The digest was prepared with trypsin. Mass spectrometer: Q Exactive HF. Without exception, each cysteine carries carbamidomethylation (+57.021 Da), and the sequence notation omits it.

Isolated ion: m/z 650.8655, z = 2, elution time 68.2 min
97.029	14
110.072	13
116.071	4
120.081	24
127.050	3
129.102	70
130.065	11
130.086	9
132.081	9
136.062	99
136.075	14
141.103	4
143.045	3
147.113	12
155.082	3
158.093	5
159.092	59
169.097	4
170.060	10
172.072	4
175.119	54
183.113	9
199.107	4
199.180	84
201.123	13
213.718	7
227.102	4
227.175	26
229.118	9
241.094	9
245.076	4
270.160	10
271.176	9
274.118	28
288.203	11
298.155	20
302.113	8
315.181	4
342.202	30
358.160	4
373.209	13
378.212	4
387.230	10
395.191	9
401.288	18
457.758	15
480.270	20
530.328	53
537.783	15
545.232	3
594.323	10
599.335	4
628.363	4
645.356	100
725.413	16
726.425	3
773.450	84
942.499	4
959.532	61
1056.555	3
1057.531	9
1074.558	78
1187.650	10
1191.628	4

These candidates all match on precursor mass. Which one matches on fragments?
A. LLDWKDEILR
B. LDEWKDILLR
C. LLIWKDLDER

A, peptide LLDWKDEILR.

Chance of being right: 99%
Marked peaks: 175.119 (y1), 288.203 (y2), 401.288 (y3), 530.328 (y4), 645.356 (y5), 773.450 (y6), 387.230 (y6++), 959.532 (y7), 480.270 (y7++), 1074.558 (y8), 537.783 (y8++), 1187.650 (y9), 594.323 (y9++), 227.175 (b2), 342.202 (b3), 158.093 (y1-NH3), 271.176 (y2-NH3), 942.499 (y7-NH3), 1056.555 (y8-H2O), 1057.531 (y8-NH3), 199.180 (a2), 201.123 (internal LD-CO), 229.118 (internal LD), 245.076 (internal DE), 274.118 (internal DW-CO), 302.113 (internal DW), 315.181 (internal WK), 358.160 (internal DEI), 545.232 (internal DWKD), 159.092 (imm W)